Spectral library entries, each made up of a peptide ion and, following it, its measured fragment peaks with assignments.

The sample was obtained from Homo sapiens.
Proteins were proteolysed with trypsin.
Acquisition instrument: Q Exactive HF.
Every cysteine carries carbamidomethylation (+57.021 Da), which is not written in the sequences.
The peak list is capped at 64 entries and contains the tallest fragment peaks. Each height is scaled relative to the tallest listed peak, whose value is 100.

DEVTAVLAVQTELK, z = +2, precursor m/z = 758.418
143.118	99	?
147.112	39	y1
159.092	42	?
169.097	24	?
171.114	72	?
173.093	19	?
173.127	55	?
175.121	61	?
183.112	15	?
185.166	23	?
186.125	16	?
187.071	17	?
197.129	23	?
201.122	79	?
207.113	22	?
209.104	29	?
213.087	22	?
214.119	24	?
217.082	40	a2
221.084	23	?
226.119	22	?
228.132	32	?
229.119	18	?
240.133	21	?
245.076	90	b2
254.150	23	?
260.196	21	y2
270.183	15	?
272.133	16	?
272.162	19	?
281.049	33	?
283.139	17	?
284.195	17	internal AVL
289.160	20	?
299.061	49	?
299.171	22	internal AVQ
344.148	20	b3
359.025	35	?
371.229	22	y3-H2O
388.237	25	?
399.152	34	?
415.035	21	?
427.184	22	b4-H2O
490.282	17	y4
498.219	26	b5-H2O
551.292	52	?
583.313	17	?
698.367	60	?
699.358	19	?
717.407	21	y6
785.389	100	?
788.454	53	y7
789.445	21	?
792.430	16	?
798.377	16	?
898.477	37	b9
901.519	40	y8
915.480	18	?
1000.611	19	y9
1013.509	21	?
1071.616	16	?
1128.535	44	?
1129.553	20	?
1172.678	21	y11
P(correct): 0.99

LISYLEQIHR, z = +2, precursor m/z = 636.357
143.118	3	?
147.112	15	?
158.092	5	y1-NH3
159.092	3	?
166.061	4	?
173.128	5	internal IS-CO
175.120	36	y1
177.112	7	?
183.112	5	internal IS-H2O
183.150	3	?
185.080	11	?
187.146	4	?
197.130	3	?
199.180	91	a2
201.122	8	internal IS
207.113	6	?
211.144	3	?
215.138	10	?
223.109	19	internal SY-CO
227.174	25	b2
235.120	14	?
243.055	4	?
243.136	4	?
249.159	4	?
251.103	12	internal SY
252.144	4	?
260.195	6	?
295.151	7	y2-NH3
296.194	8	b3-H2O
305.163	8	?
306.162	3	?
312.178	13	y2
314.206	12	b3
346.180	4	?
357.251	3	?
364.184	6	internal ISY
372.099	3	?
398.230	4	y6^2
404.234	4	?
425.267	7	y3
449.282	3	?
479.759	3	y7^2
489.236	3	?
493.232	3	internal SYLE
523.274	4	y8^2
553.326	18	y4
554.320	4	?
591.362	5	?
682.360	33	y5
694.344	3	?
778.421	4	y6-NH3
795.452	34	y6
796.442	13	?
943.521	3	b8-NH3
958.501	18	y7
959.522	8	?
1027.542	4	y8-H2O
1028.529	6	y8-NH3
1045.551	100	y8
1046.532	46	?
1047.551	11	?
1079.568	8	b9-H2O
1080.598	3	?
1158.627	4	y9
P(correct): 0.99

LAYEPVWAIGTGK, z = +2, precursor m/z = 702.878
147.112	79	y1
157.132	31	a2
159.091	21	W immonium
169.134	29	?
172.115	33	?
175.120	29	?
183.112	16	?
183.149	68	?
185.128	46	b2
186.087	15	?
197.103	18	?
197.129	25	?
199.108	27	?
201.123	25	?
207.125	23	?
211.144	33	?
217.137	88	?
219.132	17	?
223.144	24	?
225.097	100	?
227.104	25	?
228.132	15	?
235.116	36	?
245.130	21	?
260.196	26	?
265.116	23	?
276.133	24	?
293.109	30	?
294.180	16	?
303.171	18	?
338.183	21	?
342.126	32	?
348.193	23	b3
362.202	35	y4
454.251	40	?
457.256	19	?
475.290	26	y5
485.251	45	?
489.230	22	?
546.322	33	y6
552.252	16	?
561.261	22	?
569.764	38	?
570.273	27	?
594.314	37	?
604.295	21	?
611.291	23	?
616.282	18	?
622.303	55	?
625.278	68	?
628.257	26	?
669.334	35	?
674.811	22	?
675.322	23	?
724.345	15	?
725.351	17	?
732.404	40	y7
798.380	45	?
821.430	15	?
897.436	18	?
928.532	56	y9
998.508	16	?
1031.590	23	?
1160.574	20	?
P(correct): 0.99